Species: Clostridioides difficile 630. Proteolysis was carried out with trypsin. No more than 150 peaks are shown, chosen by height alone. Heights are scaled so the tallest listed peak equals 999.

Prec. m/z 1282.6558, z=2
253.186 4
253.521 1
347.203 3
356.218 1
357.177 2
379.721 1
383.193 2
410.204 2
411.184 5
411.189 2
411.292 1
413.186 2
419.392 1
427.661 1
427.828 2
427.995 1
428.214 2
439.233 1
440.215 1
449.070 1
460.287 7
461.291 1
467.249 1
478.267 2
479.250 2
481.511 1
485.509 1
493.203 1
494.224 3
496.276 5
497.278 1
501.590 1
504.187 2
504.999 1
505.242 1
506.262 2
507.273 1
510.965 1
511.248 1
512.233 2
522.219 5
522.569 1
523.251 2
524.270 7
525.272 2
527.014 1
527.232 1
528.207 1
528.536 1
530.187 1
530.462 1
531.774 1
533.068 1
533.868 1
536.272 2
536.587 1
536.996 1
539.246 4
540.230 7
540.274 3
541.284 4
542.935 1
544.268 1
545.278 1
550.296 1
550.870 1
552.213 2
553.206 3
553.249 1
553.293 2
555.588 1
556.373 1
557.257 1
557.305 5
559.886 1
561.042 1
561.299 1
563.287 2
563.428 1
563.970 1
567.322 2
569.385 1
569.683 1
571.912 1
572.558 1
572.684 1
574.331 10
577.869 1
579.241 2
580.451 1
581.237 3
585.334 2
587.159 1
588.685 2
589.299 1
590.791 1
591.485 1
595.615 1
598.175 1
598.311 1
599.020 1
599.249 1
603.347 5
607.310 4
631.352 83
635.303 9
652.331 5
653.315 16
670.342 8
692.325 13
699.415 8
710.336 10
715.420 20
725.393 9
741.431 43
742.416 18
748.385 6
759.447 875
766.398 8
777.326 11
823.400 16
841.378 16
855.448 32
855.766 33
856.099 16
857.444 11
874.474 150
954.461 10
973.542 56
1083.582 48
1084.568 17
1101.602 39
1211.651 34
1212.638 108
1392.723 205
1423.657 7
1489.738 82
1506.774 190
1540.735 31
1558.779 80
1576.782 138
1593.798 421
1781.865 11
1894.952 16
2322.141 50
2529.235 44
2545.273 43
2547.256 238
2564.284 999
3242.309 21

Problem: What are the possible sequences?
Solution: LEIANELGMSNYQQVDKGNLTAR
ID confidence: 0.99
Close rivals: n/a

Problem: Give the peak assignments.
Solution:
ion	m/z
y3	347.203
y4	460.287
y5	574.331
y6	631.352
y7	759.447
y8	874.474
y9	973.542
y10	1101.602
y12	1392.723
y13	1506.774
y14	1593.798
y16	1781.865
y17	1894.952
y21	2322.141
b3	356.218
b6	670.342
y5-NH3	557.305
y7-H2O	741.431
y7-NH3	742.416
y8-NH3	857.444
y10-H2O	1083.582
y10-NH3	1084.568
y11-H2O	1211.651
y11-NH3	1212.638
y13-NH3	1489.738
y14-NH3	1576.782
b5-NH3	524.270
b6-H2O	652.331
b6-NH3	653.315
b7-NH3	766.398
b9-NH3	954.461
p	2564.284
NEL internal	357.177
EIAN internal	428.214
SNYQ internal	493.203
y4 iso1	461.291
b5-NH3 iso1	525.272

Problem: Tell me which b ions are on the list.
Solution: b3 and b6.

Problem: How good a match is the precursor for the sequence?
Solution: Theoretical m/z = 1282.6423, thus error = +10.5 ppm.

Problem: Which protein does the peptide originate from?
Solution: Small, acid-soluble spore protein alpha (sspA, Q183C2), residues 24 to 46.